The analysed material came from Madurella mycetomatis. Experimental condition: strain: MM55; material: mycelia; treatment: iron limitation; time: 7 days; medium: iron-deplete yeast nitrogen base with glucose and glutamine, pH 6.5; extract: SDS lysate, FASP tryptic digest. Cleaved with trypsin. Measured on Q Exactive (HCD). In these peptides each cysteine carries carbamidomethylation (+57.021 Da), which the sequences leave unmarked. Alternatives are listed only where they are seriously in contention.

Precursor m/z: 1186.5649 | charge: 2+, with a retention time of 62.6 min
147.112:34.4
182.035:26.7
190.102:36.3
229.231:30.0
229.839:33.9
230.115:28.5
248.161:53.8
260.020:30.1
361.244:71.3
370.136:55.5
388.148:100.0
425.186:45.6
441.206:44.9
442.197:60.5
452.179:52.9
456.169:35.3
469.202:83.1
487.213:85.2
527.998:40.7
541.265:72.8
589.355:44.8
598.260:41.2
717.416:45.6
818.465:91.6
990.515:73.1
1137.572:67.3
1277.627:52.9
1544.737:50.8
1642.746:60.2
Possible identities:
#1 VGTNDVSGVNYEFGDTQLDLTK: 0.90
Formula: C102H158N26O39
Calculated monoisotopic mass: 2371.1179 Da
Precursor error: -1.1 ppm
Intensity explained: 50%
Bond coverage: 9 of 21
Organism: Madurella mycetomatis
Observed mass: 2371.115 Da
Specificity: one end was not made by the enzyme
Residues the ladder does not order: V1-D5, V6-E12, G14-D15, L18-D19
Assignments: y1 +K at 147.112, y2 +T at 248.161, y3 +L at 361.244, y5 +LD at 589.355, y6 +Q at 717.416, y7 +T at 818.465, y9 +GD at 990.515, y10 +F at 1137.572, b5 at 487.213, b5-H2O at 469.202, internal-TQ at 230.115, internal-GTND at 388.148